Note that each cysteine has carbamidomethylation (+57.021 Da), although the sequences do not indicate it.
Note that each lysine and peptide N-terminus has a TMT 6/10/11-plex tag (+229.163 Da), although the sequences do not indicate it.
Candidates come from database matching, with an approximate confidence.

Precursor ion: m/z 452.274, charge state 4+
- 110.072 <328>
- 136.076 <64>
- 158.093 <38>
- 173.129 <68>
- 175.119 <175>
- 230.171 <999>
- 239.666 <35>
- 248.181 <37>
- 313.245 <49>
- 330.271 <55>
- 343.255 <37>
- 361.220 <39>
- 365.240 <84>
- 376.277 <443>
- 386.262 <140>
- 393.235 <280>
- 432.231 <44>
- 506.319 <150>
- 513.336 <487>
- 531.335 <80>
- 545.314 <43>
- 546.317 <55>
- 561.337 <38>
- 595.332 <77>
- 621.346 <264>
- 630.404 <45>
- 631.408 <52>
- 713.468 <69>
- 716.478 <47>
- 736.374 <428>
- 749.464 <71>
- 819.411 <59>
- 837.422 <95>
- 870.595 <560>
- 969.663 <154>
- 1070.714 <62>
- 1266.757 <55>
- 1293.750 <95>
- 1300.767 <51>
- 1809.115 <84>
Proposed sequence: YIDDTVKHK [high, 99%]
PTMs: only the fixed ones
Formula: C74[13C]12H139N16[15N]3O22
Source protein: PHD finger protein 3 (PHF3, Q92576)
Residues: 818-826
Organism: Homo sapiens
Measured neutral mass: 1805.067 Da
Residues whose order the peaks leave open: none
What each peak is: 376.277: y1, 513.336: y2, 870.595: y3, 969.663: y4, 1070.714: y5, 1300.767: y7, 393.235: b1, 506.319: b2, 621.346: b3, 736.374: b4, 837.422: b5, 1293.750: b7, 819.411: b5-H2O, 365.240: a1, 110.072: Imm-H, 136.076: Imm-Y, 230.171: tag ion

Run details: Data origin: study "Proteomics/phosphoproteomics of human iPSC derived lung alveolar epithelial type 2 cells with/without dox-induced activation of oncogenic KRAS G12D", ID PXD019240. Taxonomy: Homo sapiens. Recorded for this sample: strain: iPSC line with NKX2-1 GFP and SFTPC tdTomato reporters; material: iPSC-derived alveolar epithelial type 2 cells; genotype: doxycycline-inducible KRAS G12D in AAVS1; extract: whole proteome; tmt mix: doxycycline vs vehicle. The protein sample was treated with trypsin for digestion. Data acquired on Q Exactive HF-X. Multiply charged fragments may be listed at their singly charged m/z, since the data were charge-deconvoluted.